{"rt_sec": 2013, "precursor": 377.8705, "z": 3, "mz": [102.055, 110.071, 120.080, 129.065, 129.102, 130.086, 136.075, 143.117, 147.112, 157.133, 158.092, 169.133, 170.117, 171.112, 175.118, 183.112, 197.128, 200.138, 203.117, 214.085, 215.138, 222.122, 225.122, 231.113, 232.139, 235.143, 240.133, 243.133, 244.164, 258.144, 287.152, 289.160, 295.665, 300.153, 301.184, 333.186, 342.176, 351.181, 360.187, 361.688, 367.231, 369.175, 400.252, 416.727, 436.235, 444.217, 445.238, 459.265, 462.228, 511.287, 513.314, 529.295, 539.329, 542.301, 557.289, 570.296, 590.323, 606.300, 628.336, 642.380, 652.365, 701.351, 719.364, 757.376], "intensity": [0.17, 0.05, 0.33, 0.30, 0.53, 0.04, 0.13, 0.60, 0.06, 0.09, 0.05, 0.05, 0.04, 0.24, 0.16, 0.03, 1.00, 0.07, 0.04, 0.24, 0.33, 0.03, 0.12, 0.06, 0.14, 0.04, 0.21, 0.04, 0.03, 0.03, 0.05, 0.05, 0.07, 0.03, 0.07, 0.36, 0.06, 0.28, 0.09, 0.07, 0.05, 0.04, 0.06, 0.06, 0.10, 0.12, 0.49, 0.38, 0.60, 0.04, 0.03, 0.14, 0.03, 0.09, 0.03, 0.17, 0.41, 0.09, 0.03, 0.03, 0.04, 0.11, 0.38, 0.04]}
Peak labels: 462.23 y4, 143.12 internal IG-CO, 445.24 y8(2+), 590.32 y5, 719.36 y6, 333.19 y3, 215.14 a2, 351.18 y6-H2O(2+), 171.11 internal IG, 240.13 internal EK-H2O, 102.06 a1, 175.12 y1, 232.14 y2, 444.22 y4-H2O, 225.12 b2-H2O, 701.35 y6-H2O, 436.24 y8-H2O(2+), 360.19 y6(2+), 295.67 y5(2+), 416.73 y7(2+), 287.15 y5-NH3(2+), 158.09 y1-NH3, 243.13 b2, 652.37 b6-H2O, 258.14 internal EK, 300.15 b3
Best candidate: EIGLEKETGR
Match confidence: very high, 99%
Calculated mass: 1130.5932 Da | Error: -3.1 ppm | Matched intensity: 53% | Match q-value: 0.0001 | Protein match: Dual-specificity RNA methyltransferase RlmN (rlmN, Q9KTX3) | Precursor neutral mass: 1130.590 Da | Stretches of unproven order: E1-I2

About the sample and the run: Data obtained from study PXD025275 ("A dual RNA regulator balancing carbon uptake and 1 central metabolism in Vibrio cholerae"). The analysed material came from Vibrio cholerae O1 biovar El Tor str. N16961. Recorded for this sample: material: cell lysate immunoprecipitate; genotype: wild type with SPA-tagged vcdP over-expression plasmid; treatment: anti-FLAG pull-down; medium: LB; time: mid-log phase. Digestion enzyme: trypsin. Setup: Q Exactive Plus, HCD.